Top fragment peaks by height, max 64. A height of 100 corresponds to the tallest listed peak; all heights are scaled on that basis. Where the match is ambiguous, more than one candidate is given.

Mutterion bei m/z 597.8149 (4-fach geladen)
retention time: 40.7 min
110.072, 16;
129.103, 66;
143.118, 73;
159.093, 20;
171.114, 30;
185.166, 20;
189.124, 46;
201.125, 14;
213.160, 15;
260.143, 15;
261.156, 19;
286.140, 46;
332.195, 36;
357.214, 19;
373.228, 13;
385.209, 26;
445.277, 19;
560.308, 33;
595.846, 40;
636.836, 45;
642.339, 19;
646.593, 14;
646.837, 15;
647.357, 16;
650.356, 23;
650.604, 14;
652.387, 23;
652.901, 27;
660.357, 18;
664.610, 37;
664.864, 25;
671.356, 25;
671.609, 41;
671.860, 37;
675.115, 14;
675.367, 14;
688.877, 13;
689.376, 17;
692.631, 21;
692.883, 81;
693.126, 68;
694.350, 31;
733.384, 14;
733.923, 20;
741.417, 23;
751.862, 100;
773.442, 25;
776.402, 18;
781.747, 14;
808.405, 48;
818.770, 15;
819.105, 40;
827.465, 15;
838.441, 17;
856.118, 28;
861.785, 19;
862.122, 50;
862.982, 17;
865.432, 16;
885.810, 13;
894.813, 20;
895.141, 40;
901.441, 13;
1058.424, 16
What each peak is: y3 261.156, y4 332.195, y5 445.277, y6 560.308, y12^2+ 636.836, y13^2+ 694.350, y14^2+ 751.862, y15^2+ 808.405, y16^2+ 901.441, b2 260.143, b3 373.228, b6 773.442, b14^2+ 865.432, y1-18 129.103, Imm-W 159.093
Proposed peptide: MKLITWLDDLRNDDVDIAGGK
Certainty: 99%
Calculated mass: 2387.2155 Da | Explained intensity: 28% | Cleavages seen: 12 of 20 | Stretches of unproven order: M1-K2, I4-T5, L10-D14, G19-K21

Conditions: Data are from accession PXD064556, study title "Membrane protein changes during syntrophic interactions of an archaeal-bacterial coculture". The study covers Nitratidesulfovibrio vulgaris str. Hildenborough and Methanococcus maripaludis S2. Conditions of this sample: treatment: monoculture; material: whole cells; medium: CCMA medium, anaerobic, 37 °C; time: stationary phase. Peptides were produced with trypsin as the protease. Spectra were acquired by HCD fragmentation; the instrument was Orbitrap Exploris 480.